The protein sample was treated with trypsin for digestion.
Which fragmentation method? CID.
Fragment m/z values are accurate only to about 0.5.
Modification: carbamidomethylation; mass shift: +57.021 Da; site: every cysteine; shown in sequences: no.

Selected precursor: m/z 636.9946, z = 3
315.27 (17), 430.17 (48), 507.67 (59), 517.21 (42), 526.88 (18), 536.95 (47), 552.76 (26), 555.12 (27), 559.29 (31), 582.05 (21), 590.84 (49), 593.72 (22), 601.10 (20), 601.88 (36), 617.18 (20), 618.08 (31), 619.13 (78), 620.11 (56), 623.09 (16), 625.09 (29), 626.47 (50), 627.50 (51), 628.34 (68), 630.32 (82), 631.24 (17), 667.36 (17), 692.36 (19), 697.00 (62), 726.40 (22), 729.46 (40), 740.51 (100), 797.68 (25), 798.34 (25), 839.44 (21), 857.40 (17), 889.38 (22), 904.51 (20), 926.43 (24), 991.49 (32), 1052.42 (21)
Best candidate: KFQDLGEAYQVLSDPAK - 90%
Backbone bonds with an ion: 7 of 16
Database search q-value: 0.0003
Order not fixed by the main ion series: K1-A8, P15-K17
What each peak is: y3 315.27 | y4 430.17 | y5 517.21 | b9++ 526.88 | b10++ 590.84 | y6 630.32 | y6 iso1 631.24 | b12++ 697.00 | y7 729.46 | b13++ 740.51 | b14++ 798.34 | y8-H2O 839.44 | y8 857.40 | b8 889.38 | b9 1052.42